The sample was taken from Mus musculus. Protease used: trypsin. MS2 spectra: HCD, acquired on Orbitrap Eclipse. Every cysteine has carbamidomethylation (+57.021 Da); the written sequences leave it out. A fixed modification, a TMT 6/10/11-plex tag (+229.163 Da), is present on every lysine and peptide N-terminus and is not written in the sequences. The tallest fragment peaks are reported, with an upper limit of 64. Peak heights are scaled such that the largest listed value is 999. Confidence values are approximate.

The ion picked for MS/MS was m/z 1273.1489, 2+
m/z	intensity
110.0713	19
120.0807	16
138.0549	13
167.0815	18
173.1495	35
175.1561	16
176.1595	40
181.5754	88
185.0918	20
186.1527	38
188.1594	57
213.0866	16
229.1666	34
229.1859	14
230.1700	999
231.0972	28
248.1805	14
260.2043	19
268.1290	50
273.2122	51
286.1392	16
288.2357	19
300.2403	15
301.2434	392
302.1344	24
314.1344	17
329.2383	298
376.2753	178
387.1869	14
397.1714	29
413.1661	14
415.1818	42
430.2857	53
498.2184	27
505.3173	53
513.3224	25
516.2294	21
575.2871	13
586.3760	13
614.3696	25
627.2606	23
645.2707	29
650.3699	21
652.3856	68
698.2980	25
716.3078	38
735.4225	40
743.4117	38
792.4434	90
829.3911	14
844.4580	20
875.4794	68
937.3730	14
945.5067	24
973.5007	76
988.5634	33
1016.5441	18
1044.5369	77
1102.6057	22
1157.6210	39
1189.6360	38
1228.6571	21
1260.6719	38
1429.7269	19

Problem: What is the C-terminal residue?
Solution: Lysine, symbol K.

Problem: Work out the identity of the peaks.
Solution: 376.2753 y(1) | 505.3173 y(2) | 652.3856 y(3) | 329.2383 b(1) | 513.3224 b(3) | 614.3696 b(4) | 743.4117 b(5) | 844.4580 b(6) | 973.5007 b(7) | 1044.5369 b(8) | 1157.6210 b(9) | 1228.6571 b(10) | 1429.7269 b(12) | 735.4225 y(4)-64 | 792.4434 y(5)-64 | 301.2434 a(1) | 586.3760 a(4) | 945.5067 a(7) | 1016.5441 a(8) | 268.1290 internal PST-18 | 286.1392 internal PST | 302.1344 internal TEA | 415.1818 internal PSTE | 516.2294 internal PSTET | 645.2707 internal PSTETE | 120.0807 F immonium | 230.1700 whole tag

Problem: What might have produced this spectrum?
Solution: VPSTETEALASNLM(ox)GM(ox)FEK
Posterior probability: 99%

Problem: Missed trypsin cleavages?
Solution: Zero.

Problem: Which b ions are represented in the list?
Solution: b1, b3, b4, b5, b6, b7, b8, b9, b10 and b12.

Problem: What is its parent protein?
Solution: Rab GDP dissociation inhibitor alpha (Gdi1, P50396), residues 119 to 137.

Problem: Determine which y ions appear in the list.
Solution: y1, y2 and y3.